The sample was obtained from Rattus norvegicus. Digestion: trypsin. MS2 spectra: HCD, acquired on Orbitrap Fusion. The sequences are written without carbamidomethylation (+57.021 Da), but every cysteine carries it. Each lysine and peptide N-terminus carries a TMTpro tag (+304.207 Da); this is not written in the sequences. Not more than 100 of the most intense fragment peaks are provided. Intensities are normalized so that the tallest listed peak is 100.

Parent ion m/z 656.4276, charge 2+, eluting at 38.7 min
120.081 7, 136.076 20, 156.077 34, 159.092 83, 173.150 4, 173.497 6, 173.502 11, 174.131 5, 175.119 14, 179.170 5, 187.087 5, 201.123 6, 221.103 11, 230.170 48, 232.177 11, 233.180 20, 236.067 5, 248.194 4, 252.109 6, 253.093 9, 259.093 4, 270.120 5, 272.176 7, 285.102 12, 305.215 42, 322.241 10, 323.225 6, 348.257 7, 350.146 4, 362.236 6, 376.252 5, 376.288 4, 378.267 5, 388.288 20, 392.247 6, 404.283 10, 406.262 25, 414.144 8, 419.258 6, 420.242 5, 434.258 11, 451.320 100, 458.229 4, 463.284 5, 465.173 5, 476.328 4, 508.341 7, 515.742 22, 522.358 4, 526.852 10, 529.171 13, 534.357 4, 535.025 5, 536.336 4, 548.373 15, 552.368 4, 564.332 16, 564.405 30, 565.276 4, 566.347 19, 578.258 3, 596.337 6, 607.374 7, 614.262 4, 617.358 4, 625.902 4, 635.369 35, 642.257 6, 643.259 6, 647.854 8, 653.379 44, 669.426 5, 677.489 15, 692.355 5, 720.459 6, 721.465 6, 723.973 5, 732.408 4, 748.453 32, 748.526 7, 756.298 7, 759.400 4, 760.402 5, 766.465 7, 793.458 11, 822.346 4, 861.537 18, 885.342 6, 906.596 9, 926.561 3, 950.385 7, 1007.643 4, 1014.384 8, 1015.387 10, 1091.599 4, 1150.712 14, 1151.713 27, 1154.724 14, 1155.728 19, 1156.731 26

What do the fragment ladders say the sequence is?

The uncharged mass of the precursor at m/z 656.4276 (2+) is 1310.841 Da.

Starting from water plus a proton (19.018), the y series reads from the C-terminus:
y1 451.320: +432.302 = K(+304.21)
y2 564.405: +113.085 = L/I
y3 677.489: +113.084 = L/I
y4 748.526: +71.037 = A
y6 906.596: +158.070 = perhaps A + S, or G + T (order unknown)
MH+ minus the last y ion: 405.25 = T with the terminal +304.21

We read the b series from the N-terminus, starting from a proton (1.007):
b1 406.262: +405.255 = T with the terminal +304.21
b2 463.284: +57.022 = G
b3 564.332: +101.048 = T
b4 635.369: +71.037 = A
b5 748.453: +113.084 = L/I
b6 861.537: +113.084 = L/I
From: last b ion; to: whole peptide (MH+ - H2O); difference: 432.30 = K(+304.21)

So the match is TGTAILK, and its mass works out to 1310.842 Da. Note that the steps do not separate L from I.

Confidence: 0.98
Fragment annotation: 305.215 = whole tag, 378.267 = a1, 406.262 = b1, 451.320 = y1, 463.284 = b2, 536.336 = a3, 564.332 = b3, 564.405 = y2, 607.374 = a4, 617.358 = b4-18, 635.369 = b4, 677.489 = y3, 720.459 = a5, 748.453 = b5, 748.526 = y4, 861.537 = b6, 906.596 = y6